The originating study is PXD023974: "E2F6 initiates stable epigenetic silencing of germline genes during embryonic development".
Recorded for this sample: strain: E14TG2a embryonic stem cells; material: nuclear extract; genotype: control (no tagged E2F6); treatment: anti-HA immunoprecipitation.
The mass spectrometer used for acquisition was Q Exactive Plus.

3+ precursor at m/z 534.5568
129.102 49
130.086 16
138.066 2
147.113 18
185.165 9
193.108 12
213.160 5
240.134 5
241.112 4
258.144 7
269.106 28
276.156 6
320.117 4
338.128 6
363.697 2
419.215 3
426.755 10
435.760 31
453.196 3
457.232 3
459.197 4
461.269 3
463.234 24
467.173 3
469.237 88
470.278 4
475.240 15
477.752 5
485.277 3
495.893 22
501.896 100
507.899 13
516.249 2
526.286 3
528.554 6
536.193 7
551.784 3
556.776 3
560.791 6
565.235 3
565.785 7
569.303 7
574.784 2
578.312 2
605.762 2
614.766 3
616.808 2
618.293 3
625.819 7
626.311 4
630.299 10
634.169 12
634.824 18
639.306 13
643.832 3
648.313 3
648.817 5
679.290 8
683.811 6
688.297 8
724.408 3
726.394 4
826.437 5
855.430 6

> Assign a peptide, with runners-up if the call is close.
HMS(ph)ES(ph)PNRKVEK (prob. 99%)

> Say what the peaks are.
147.113 = y1, 276.156 = y2, 435.760 = y7^2, 269.106 = b2, 129.102 = y1-H2O, 130.086 = y1-NH3, 258.144 = y2-H2O, 426.755 = y7-H2O^2, 470.278 = y8-H3PO4^2, 574.784 = y9-H2O^2, 618.293 = y10-H3PO4^2, 683.811 = y11-H3PO4^2, 338.128 = b3-H3PO4, 467.173 = b4-H3PO4, 634.169 = b5-H3PO4, 565.235 = b9-H3PO4^2, 614.766 = b10-H3PO4^2, 679.290 = b11-H3PO4^2, 241.112 = a2, 501.896 = precursor-H3PO4^3, 528.554 = precursor-H2O^3, 724.408 = internal-PNRKVE